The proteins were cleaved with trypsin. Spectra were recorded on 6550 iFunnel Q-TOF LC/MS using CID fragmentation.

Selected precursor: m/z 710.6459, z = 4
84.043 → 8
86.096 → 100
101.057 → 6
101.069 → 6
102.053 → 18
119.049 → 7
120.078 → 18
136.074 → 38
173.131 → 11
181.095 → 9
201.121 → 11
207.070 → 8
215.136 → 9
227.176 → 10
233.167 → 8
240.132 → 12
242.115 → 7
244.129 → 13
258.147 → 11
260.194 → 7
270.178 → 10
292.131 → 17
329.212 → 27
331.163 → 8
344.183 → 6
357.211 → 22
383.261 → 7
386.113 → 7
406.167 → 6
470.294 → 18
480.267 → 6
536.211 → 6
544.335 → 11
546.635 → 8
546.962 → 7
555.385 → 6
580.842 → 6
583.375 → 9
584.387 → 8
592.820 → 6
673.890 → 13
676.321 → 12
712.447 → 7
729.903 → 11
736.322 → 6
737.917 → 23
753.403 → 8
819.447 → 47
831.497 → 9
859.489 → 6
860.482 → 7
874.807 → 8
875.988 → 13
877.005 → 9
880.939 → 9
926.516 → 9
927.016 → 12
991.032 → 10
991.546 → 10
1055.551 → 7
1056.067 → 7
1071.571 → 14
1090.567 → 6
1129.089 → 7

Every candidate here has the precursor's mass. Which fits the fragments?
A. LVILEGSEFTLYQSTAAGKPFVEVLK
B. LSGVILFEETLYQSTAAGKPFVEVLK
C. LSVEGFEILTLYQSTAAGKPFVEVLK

B, peptide LSGVILFEETLYQSTAAGKPFVEVLK. Number of matched b and y ions: 9 for A, 18 for B and 10 for C.

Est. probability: 99%
Fragment assignments:
86.096,imm L/I
819.447,y15++
136.074,imm Y
737.917,y14++
357.211,b4
470.294,b5
292.131,internal-YQ
1071.571,b10-H2O
244.129,internal-SGV
875.988,y16++
673.890,y13++
927.016,y17++ iso1
240.132,b3-H2O
201.121,b2
544.335,y10++
258.147,b3
173.131,a2
270.178,internal-GVI
991.032,y18++
227.176,internal-IL
583.375,b6
831.497,y7
215.136,internal-TL
926.516,y17++
546.635,y15+++
84.043,imm E-H2O
331.163,internal-STAA
1129.089,y20++
1055.551,y19++
712.447,b7-H2O
260.194,y2
859.489,b8
101.069,imm Q
555.385,a6
344.183,internal-ETL